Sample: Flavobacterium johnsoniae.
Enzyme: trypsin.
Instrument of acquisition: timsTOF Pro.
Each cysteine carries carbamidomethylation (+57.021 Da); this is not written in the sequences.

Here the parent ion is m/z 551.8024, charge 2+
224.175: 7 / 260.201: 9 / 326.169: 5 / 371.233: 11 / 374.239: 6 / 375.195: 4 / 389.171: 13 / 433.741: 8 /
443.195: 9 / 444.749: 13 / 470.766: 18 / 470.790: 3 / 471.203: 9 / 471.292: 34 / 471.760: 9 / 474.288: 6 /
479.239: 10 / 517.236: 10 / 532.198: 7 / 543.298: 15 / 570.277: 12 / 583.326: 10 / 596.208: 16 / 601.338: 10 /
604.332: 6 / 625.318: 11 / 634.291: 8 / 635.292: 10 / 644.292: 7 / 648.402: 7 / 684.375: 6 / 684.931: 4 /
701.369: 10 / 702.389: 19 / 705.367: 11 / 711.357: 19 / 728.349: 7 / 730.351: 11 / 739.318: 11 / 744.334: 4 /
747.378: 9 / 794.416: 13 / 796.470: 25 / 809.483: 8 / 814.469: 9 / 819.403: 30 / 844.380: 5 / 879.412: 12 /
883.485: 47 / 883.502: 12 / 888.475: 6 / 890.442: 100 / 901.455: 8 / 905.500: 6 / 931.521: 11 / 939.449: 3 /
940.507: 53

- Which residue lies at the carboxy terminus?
  K (lysine).

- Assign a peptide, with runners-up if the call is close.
  LVASEEDVIK
Certainty: very strong

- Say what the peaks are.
  260.201	y2
371.233	b4
474.288	y4
543.298	p-NH3++
744.334	b7
819.403	y7
890.442	y8

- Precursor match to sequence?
  Theoretical m/z 551.8032; mass error -1.4 ppm.